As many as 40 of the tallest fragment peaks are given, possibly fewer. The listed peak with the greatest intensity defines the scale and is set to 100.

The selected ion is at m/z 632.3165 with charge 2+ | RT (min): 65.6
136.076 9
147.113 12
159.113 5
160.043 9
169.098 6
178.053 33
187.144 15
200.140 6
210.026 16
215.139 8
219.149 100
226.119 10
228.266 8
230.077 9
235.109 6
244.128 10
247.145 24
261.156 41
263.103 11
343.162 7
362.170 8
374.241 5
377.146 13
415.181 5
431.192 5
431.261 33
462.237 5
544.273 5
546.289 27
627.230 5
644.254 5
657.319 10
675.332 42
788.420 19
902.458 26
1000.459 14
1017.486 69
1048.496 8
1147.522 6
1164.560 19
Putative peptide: VFDNLEDGINK, probability 99%
Chemical formula: C55H86N14O20
Theoretical neutral mass: 1262.6143 Da
Matched intensity: 77%
Bond coverage: 10 of 10
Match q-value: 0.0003
Measured neutral mass: 1262.618 Da
Order not fixed by the main ion series: none
Ion assignments: 147.113 is y1 +K; 261.156 is y2 +N; 374.241 is y3 +I; 431.261 is y4 +G; 546.289 is y5 +D; 675.332 is y6 +E; 788.420 is y7 +L; 902.458 is y8 +N; 1017.486 is y9 +D; 1164.560 is y10 +F; 247.145 is b2 +VF; 362.170 is b3 +D; 244.128 is y2-NH3; 657.319 is y6-H2O; 1000.459 is y9-NH3; 1147.522 is y10-NH3; 219.149 is a2; 230.077 is int DN; 235.109 is int FD-CO; 263.103 is int FD; 343.162 is int DNL; 377.146 is int FDN; 415.181 is int LEDG

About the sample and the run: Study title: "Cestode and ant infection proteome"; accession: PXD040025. Source species: Temnothorax nylanderi. Proteolytic enzyme: trypsin. The instrument in this experiment was Q Exactive HF; ions were fragmented by HCD.